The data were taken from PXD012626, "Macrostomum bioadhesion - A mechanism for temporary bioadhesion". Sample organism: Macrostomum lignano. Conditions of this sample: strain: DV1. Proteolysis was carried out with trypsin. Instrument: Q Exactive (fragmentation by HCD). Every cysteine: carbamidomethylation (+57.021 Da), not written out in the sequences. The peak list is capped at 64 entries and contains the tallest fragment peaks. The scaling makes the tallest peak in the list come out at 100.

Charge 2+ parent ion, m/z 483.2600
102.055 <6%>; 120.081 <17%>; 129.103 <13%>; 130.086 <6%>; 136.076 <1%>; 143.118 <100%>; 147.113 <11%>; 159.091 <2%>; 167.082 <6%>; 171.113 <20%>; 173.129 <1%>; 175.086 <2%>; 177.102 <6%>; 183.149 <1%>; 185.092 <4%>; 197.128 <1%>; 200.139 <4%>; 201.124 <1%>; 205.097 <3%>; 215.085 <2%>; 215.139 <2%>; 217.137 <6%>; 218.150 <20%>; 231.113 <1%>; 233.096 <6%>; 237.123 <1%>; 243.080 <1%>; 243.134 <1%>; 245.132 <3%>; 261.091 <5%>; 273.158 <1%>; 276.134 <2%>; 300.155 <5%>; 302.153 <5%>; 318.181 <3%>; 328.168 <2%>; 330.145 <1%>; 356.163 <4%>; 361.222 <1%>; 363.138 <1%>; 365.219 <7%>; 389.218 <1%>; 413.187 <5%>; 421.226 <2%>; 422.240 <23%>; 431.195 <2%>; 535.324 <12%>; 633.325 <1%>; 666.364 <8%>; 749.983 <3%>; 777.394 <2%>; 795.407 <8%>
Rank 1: GLEMIGFAK 99%
Intensity explained: 89%
Bonds covered: 7 of 8
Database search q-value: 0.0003
Order not fixed by the main ion series: G1-L2
Fragment annotation: 143.118 a2, 422.240 y4, 218.150 y2, 171.113 b2, 120.081 imm. F, 129.103 y1-18, 535.324 y5, 147.113 y1, 666.364 y6, 795.407 y7, 365.219 y3, 217.137 int MI-28, 130.086 y1-17, 102.055 imm. E, 177.102 int GF-28, 233.096 int EM-28, 413.187 b4-18, 302.153 int MIG, 261.091 int EM, 300.155 b3, 200.139 y2-18, 205.097 int GF, 245.132 int MI, 318.181 int IGF, 276.134 int GFA, 215.139 int LE-28, 777.394 y7-18, 431.195 b4, 243.134 int LE, 389.218 int IGFA, 243.080 int EM-18, 201.124 y2-17